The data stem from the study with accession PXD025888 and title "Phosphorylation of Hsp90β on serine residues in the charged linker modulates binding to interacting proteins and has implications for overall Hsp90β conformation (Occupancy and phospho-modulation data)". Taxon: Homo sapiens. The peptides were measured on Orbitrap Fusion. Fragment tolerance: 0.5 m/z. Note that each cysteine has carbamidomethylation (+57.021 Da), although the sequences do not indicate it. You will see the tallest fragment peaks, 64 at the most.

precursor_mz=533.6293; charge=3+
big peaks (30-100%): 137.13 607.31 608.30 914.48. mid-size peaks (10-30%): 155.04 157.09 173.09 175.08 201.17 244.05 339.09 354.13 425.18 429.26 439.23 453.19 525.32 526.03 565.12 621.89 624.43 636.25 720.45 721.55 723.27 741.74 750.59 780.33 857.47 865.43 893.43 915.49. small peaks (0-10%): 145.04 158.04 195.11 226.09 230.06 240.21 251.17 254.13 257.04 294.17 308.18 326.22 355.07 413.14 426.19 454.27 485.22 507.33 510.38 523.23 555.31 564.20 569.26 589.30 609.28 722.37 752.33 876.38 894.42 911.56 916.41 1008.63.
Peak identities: y1 155.04, y2 254.13, y5 439.23, y6 510.38, y7 607.31, y8 720.45, y9 857.47, y9^2+ 429.26, y10 914.48, y11^2+ 507.33, y12^2+ 564.20, y13^2+ 621.89, y16^2+ 750.59, b2 157.09, b3 244.05, y1-H2O 137.13, y3-NH3 308.18, y7-H2O 589.30, y12-H2O^2+ 555.31, b3-H2O 226.09, b6-NH3 569.26, y7 isotope 608.30, y10 isotope 915.49
Proposed sequence: VGSLDNVGHLPAGGAVK(+8) [0.99]
Modifications: a heavy SILAC label on K17
Molecular formula: C63[13C]6H115N19[15N]2O22
Theoretical neutral mass: 1597.8668 Da
Backbone bonds with an ion: 14 of 16
From protein: Microtubule-associated protein 4 (MAP4, P27816)
Neutral mass: 1597.866 Da
Order not fixed by the main ion series: G13-A15